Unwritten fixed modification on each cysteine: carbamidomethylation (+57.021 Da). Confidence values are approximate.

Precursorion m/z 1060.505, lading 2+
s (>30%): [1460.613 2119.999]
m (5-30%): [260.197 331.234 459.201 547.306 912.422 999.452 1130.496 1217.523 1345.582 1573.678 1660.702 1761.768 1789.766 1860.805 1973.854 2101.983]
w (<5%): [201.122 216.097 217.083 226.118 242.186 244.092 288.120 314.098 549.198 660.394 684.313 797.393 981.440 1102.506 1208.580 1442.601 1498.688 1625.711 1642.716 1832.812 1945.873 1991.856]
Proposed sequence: [Acetyl]-MERPQLDSMSQDLSEALK
Confidence: 99%
Molecular formula: C87H146N24O33S2 | Theoretical neutral mass: 2118.9926 Da | Share of listed intensity explained: 90% | Measured neutral mass: 2118.995 Da
Labelled peaks: y_2 +LK (260.197) | y_3 +A (331.234) | y_5 +SE (547.306) | y_6 +L (660.394) | y_11 (1208.580) | b_3 +[Acetyl]-MER (459.201) | b_5 +PQ (684.313) | b_6 +L (797.393) | b_7 +D (912.422) | b_8 +S (999.452) | b_9 +M (1130.496) | b_10 +S (1217.523) | b_11 +Q (1345.582) | b_12 +D (1460.613) | b_13 +L (1573.678) | b_15 +SE (1789.766) | b_16 +A (1860.805) | y_2-H2O (242.186) | b_8-H2O (981.440) | b_12-H2O (1442.601) | b_14-H2O (1642.716) | a_9 (1102.506) | a_15 (1761.768) | a_16 (1832.812) | precursor (2119.999) | LS internal (201.122) | SQ internal (216.097) | SE internal (217.083) | PQ internal (226.118) | QD internal (244.092) | SEA internal (288.120)

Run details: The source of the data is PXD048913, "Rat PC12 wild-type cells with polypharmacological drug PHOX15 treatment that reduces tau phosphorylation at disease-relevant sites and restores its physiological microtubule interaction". This one is from Rattus norvegicus. Proteins were digested with trypsin. The instrument used was Q Exactive.